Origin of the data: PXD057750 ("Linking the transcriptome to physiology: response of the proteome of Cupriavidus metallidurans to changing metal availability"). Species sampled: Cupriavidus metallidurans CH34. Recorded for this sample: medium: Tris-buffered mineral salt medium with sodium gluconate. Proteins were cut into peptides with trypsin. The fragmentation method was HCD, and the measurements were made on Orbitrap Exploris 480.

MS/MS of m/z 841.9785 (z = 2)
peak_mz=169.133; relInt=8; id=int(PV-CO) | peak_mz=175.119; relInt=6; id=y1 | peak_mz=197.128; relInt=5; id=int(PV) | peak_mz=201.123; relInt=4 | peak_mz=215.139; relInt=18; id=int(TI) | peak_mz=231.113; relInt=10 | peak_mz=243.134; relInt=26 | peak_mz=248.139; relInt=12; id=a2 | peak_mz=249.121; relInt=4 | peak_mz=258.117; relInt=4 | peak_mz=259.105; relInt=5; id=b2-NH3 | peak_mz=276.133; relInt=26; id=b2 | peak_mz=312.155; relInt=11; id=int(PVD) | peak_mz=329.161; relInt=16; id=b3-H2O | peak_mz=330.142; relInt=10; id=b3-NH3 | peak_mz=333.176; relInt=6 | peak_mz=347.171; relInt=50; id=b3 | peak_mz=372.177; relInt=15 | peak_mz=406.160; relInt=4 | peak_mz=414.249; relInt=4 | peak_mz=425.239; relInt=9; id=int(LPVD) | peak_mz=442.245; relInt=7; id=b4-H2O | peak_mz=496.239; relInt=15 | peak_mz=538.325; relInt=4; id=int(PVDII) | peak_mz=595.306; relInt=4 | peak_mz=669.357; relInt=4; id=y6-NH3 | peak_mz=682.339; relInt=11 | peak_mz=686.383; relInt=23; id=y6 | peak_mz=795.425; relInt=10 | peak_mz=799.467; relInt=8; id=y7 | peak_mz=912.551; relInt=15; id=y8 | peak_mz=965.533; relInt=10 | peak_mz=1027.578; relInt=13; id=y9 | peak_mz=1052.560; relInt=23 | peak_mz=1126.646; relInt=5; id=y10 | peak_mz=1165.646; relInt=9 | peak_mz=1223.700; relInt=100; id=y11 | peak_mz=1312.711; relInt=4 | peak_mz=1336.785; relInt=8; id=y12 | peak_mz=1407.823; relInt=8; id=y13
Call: QFALPVDIIPAETIR, firm, 99%
Calculated monoisotopic mass: 1681.9403 Da
Precursor error: +1.3 ppm
Intensity explained: 69%
Backbone bonds with an ion: 9 of 14
Protein's organism: Cupriavidus metallidurans
Neutral mass: 1681.942 Da
Likely interfering peptide: LEEFLSGILSVYGEK, charge 2, m/z 842.45; its peaks: 243.134 = b2 | 333.176 = y3 | 372.177 = b3 | 496.239 = y4 | 595.306 = y5 | 682.339 = y6 | 795.425 = y7 | 965.533 = y9 | 1052.560 = y10 | 1165.646 = y11 | 1312.711 = y12